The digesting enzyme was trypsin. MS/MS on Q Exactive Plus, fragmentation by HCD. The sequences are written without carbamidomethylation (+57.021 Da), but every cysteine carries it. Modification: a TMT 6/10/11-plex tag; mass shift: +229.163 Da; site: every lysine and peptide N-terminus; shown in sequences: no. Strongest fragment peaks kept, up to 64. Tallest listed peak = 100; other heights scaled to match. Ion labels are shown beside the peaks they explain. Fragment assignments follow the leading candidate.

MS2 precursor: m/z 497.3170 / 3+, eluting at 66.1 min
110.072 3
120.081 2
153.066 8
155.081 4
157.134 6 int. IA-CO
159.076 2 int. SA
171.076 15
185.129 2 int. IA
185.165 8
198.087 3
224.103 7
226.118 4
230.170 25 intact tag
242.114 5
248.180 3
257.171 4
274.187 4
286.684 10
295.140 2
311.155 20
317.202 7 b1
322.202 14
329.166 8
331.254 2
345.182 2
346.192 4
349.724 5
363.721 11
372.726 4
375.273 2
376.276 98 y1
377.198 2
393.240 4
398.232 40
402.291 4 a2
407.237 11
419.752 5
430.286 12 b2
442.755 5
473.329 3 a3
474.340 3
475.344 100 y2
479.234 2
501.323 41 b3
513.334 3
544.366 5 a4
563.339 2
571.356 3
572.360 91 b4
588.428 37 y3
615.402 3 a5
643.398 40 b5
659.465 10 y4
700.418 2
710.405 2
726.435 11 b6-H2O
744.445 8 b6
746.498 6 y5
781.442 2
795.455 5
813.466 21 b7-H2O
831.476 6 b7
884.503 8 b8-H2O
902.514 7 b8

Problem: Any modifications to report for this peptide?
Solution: The answer is no.

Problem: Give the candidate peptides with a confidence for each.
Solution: SIAAATSALVK (confidence 0.99)

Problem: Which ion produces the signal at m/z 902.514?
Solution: m/z 902.514 = b8; the first 8 residues (SIAAATSA), charge 1+.

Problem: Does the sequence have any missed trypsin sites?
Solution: Missed cleavages: none.

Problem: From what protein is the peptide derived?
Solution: Talin-1 (Tln1, P26039), residues 2351 to 2361; it is shared, with other genes numbering 1.

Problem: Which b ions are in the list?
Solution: b1, b2, b3, b4, b5, b6, b7 and b8.